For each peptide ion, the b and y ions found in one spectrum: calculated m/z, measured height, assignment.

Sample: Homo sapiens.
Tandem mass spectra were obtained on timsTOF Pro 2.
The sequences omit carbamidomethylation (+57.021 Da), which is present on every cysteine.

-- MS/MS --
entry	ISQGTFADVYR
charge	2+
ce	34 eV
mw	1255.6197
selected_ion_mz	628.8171
|| Mass || Relative || annotation ||
|| 329.182 || 37 || b3+ ||
|| 437.251 || 32 || y3+ ||
|| 487.251 || 35 || b5+ ||
|| 552.278 || 33 || y4+ ||
|| 623.315 || 35 || y5+ ||
|| 770.383 || 25 || y6+ ||
|| 871.431 || 46 || y7+ ||
|| 928.452 || 100 || y8+ ||
|| 1056.511 || 17 || y9+ ||
|| 1143.543 || 24 || y10+ ||

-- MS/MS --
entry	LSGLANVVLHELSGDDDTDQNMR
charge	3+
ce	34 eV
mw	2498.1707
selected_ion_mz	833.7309
|| Mass || Relative || annotation ||
|| 258.145 || 51 || b3+ ||
|| 371.229 || 59 || b4+ ||
|| 420.202 || 33 || y3+ ||
|| 442.266 || 55 || b5+ ||
|| 502.798 || 60 || b10++ ||
|| 548.261 || 31 || y4+ ||
|| 556.309 || 28 || b6+ ||
|| 567.319 || 56 || b11++ ||
|| 623.861 || 38 || b12++ ||
|| 627.239 || 57 || y11++ ||
|| 655.377 || 100 || b7+ ||
|| 663.288 || 29 || y5+ ||
|| 667.377 || 59 || b13++ ||
|| 748.302 || 79 || y13++ ||
|| 753.402 || 17 || b15++ ||
|| 754.446 || 89 || b8+ ||
|| 764.336 || 16 || y6+ ||
|| 816.831 || 84 || y14++ ||
|| 867.530 || 35 || b9+ ||
|| 879.362 || 13 || y7+ ||
|| 918.952 || 40 || b18++ ||
|| 922.908 || 40 || y16++ ||
|| 994.389 || 61 || y8+ ||
|| 1004.589 || 28 || b10+ ||
|| 1029.463 || 59 || y18++ ||
|| 1040.495 || 57 || b20++ ||
|| 1064.982 || 91 || y19++ ||
|| 1109.416 || 41 || y9+ ||
|| 1121.524 || 81 || y20++ ||
|| 1133.631 || 22 || b11+ ||
|| 1150.035 || 63 || y21++ ||
|| 1163.037 || 38 || b22++ ||
|| 1166.438 || 46 || y10+ ||
|| 1193.551 || 63 || y22++ ||
|| 1246.715 || 30 || b12+ ||
|| 1253.470 || 25 || y11+ ||

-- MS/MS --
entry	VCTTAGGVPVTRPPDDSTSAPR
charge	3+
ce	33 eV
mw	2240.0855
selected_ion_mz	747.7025
|| Mass || Relative || annotation ||
|| 533.239 || 56 || b5+ ||
|| 590.260 || 62 || b6+ ||
|| 618.321 || 66 || y6+ ||
|| 650.318 || 76 || y12++ ||
|| 746.350 || 80 || b8+ ||
|| 748.379 || 62 || y14++ ||
|| 797.913 || 60 || y15++ ||
|| 826.424 || 60 || y16++ ||
|| 854.934 || 48 || y17++ ||
|| 890.453 || 100 || y18++ ||
|| 940.977 || 85 || y19++ ||
|| 991.501 || 76 || y20++ ||
|| 1042.480 || 15 || y10+ ||

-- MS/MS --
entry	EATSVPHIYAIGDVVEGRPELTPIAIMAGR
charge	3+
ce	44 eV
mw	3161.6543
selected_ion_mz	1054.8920
|| Mass || Relative || annotation ||
|| 389.167 || 46 || b4+ ||
|| 434.218 || 6 || y4+ ||
|| 488.235 || 38 || b5+ ||
|| 835.431 || 50 || b8+ ||
|| 855.472 || 65 || y16++ ||
|| 991.030 || 100 || y19++ ||
|| 1164.623 || 64 || y22++ ||
|| 1268.703 || 29 || y12+ ||

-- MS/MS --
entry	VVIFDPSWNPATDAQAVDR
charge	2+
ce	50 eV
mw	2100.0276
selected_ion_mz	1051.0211
|| Mass || Relative || annotation ||
|| 290.146 || 65 || y2+ ||
|| 312.228 || 39 || b3+ ||
|| 459.297 || 48 || b4+ ||
|| 574.324 || 70 || b5+ ||
|| 659.347 || 62 || y6+ ||
|| 758.408 || 76 || b7+ ||
|| 875.422 || 67 || y8+ ||
|| 946.459 || 14 || y9+ ||
|| 1043.512 || 54 || y10+ ||
|| 1058.531 || 53 || b9+ ||
|| 1157.555 || 100 || y11+ ||
|| 1343.634 || 39 || y12+ ||
|| 1527.719 || 35 || y14+ ||
|| 1642.746 || 12 || y15+ ||

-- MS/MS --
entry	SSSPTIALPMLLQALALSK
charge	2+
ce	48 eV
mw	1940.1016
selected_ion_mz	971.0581
|| Mass || Relative || annotation ||
|| 418.266 || 79 || y4+ ||
|| 460.204 || 88 || b5+ ||
|| 573.288 || 75 || b6+ ||
|| 602.387 || 89 || y6+ ||
|| 644.325 || 87 || b7+ ||
|| 730.446 || 92 || y7+ ||
|| 757.409 || 100 || b8+ ||
|| 843.530 || 42 || y8+ ||
|| 854.462 || 79 || b9+ ||
|| 956.614 || 76 || y9+ ||
|| 1087.654 || 35 || y10+ ||
|| 1184.707 || 53 || y11+ ||
|| 1297.791 || 100 || y12+ ||
|| 1368.828 || 55 || y13+ ||

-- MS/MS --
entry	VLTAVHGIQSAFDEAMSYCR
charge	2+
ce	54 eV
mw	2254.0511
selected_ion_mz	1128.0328
|| Mass || Relative || annotation ||
|| 385.245 || 52 || b4+ ||
|| 484.313 || 56 || b5+ ||
|| 621.372 || 87 || b6+ ||
|| 678.393 || 54 || b7+ ||
|| 787.323 || 79 || y6+ ||
|| 791.477 || 55 || b8+ ||
|| 916.365 || 86 || y7+ ||
|| 919.536 || 20 || b9+ ||
|| 1006.568 || 43 || b10+ ||
|| 1031.392 || 71 || y8+ ||
|| 1077.605 || 100 || b11+ ||
|| 1178.460 || 63 || y9+ ||
|| 1336.530 || 36 || y11+ ||
|| 1464.588 || 48 || y12+ ||
|| 1634.694 || 14 || y14+ ||

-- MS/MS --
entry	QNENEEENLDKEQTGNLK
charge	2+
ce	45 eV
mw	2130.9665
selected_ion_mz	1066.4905
|| Mass || Relative || annotation ||
|| 372.151 || 91 || b3+ ||
|| 532.309 || 44 || y5+ ||
|| 660.367 || 56 || y6+ ||
|| 789.410 || 64 || y7+ ||
|| 873.322 || 30 || b7+ ||
|| 917.505 || 100 || y8+ ||
|| 1032.532 || 59 || y9+ ||
|| 1215.476 || 29 || b10+ ||
|| 1259.659 || 36 || y11+ ||

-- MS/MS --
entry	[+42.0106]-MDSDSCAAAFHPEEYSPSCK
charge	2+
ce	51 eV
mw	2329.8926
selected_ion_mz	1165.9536
|| Mass || Relative || annotation ||
|| 491.228 || 96 || y4+ ||
|| 578.260 || 79 || y5+ ||
|| 741.324 || 43 || y6+ ||
|| 880.281 || 50 || b8+ ||
|| 1096.462 || 100 || y9+ ||
|| 1233.521 || 99 || y10+ ||
|| 1235.446 || 46 || b11+ ||

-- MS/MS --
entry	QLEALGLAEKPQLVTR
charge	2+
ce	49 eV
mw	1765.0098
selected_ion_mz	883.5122
|| Mass || Relative || annotation ||
|| 371.193 || 85 || b3+ ||
|| 375.235 || 90 || y3+ ||
|| 442.230 || 85 || b4+ ||
|| 488.319 || 97 || y4+ ||
|| 555.314 || 15 || b5+ ||
|| 616.378 || 100 || y5+ ||
|| 713.430 || 41 || y6+ ||
|| 725.419 || 35 || b7+ ||
|| 796.456 || 66 || b8+ ||
|| 841.525 || 69 || y7+ ||
|| 970.568 || 78 || y8+ ||
|| 1041.605 || 68 || y9+ ||
|| 1154.689 || 53 || y10+ ||
|| 1211.711 || 51 || y11+ ||
|| 1324.795 || 21 || y12+ ||
|| 1391.789 || 48 || b13+ ||
|| 1524.874 || 35 || y14+ ||

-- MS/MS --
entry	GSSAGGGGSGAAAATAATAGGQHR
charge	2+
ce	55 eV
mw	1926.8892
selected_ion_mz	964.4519
|| Mass || Relative || annotation ||
|| 312.178 || 54 || y2+ ||
|| 360.151 || 50 || b5+ ||
|| 417.173 || 55 || b6+ ||
|| 440.236 || 51 || y3+ ||
|| 474.194 || 35 || b7+ ||
|| 497.258 || 31 || y4+ ||
|| 531.216 || 38 || b8+ ||
|| 554.279 || 81 || y5+ ||
|| 618.248 || 38 || b9+ ||
|| 625.316 || 79 || y6+ ||
|| 675.269 || 26 || b10+ ||
|| 726.364 || 69 || y7+ ||
|| 746.306 || 17 || b11+ ||
|| 797.401 || 62 || y8+ ||
|| 817.344 || 41 || b12+ ||
|| 868.438 || 55 || y9+ ||
|| 888.381 || 54 || b13+ ||
|| 969.486 || 68 || y10+ ||
|| 1040.523 || 100 || y11+ ||
|| 1060.465 || 25 || b15+ ||
|| 1111.560 || 54 || y12+ ||
|| 1131.503 || 43 || b16+ ||
|| 1182.597 || 38 || y13+ ||
|| 1202.540 || 28 || b17+ ||
|| 1253.635 || 38 || y14+ ||
|| 1310.656 || 50 || y15+ ||
|| 1397.688 || 25 || y16+ ||
|| 1454.709 || 5 || y17+ ||
|| 1625.774 || 16 || y20+ ||